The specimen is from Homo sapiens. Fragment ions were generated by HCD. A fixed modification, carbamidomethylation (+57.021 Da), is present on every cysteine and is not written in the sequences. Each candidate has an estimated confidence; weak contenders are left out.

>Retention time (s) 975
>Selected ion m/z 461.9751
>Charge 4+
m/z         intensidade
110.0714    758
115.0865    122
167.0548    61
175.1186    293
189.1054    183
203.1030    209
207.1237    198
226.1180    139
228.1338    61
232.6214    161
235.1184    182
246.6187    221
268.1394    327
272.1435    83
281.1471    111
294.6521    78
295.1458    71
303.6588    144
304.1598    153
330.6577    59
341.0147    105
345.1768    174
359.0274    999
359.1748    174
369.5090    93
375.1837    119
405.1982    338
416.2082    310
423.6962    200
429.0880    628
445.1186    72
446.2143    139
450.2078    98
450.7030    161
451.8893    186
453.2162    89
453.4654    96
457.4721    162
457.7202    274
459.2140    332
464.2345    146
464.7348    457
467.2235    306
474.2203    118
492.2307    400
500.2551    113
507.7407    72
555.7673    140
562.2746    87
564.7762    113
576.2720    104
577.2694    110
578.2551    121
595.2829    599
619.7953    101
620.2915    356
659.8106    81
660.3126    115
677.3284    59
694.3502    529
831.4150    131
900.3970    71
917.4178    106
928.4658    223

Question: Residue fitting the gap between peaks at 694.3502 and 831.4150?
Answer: The gap comes to 137.0648. The residue that fits is histidine (H), residue mass 137.0589.

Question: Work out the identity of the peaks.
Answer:
mz,ion
110.0714,imm H
595.2829,y4
694.3502,y5
464.7348,y7 2+
492.2307,b4
620.2915,y10-NH3 2+
405.1982,b3
459.2140,b8 2+
268.1394,b2
416.2082,y6 2+
467.2235,y3
175.1186,y1
457.7202,parent-NH3 4+
928.4658,y7
246.6187,b4 2+
203.1030,b3 2+
423.6962,b7 2+
207.1237,internal PH-CO
451.8893,y11 3+
235.1184,internal PH
359.1748,b6 2+
457.4721,parent-H2O 4+
450.7030,b8-NH3 2+
304.1598,y2
464.2345,a4
555.7673,y9-H2O 2+
226.1180,internal PQ
831.4150,y6
578.2551,y4-NH3
474.2203,b4-H2O
660.3126,internal PQEAPH
500.2551,y8 2+
564.7762,y9 2+
577.2694,y4-H2O
917.4178,b8
576.2720,b10 2+
619.7953,y10-H2O 2+
450.2078,b8-H2O 2+
507.7407,b9 2+
295.1458,b5 2+
900.3970,b8-NH3
228.1338,internal VQ
677.3284,y11 2+

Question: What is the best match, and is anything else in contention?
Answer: [Gln->pyro-Glu]-QRHSPQEAPHVQYER
How sure: 0.99

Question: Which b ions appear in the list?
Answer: b2, b3, b4, b5, b6, b7, b8, b9 and b10.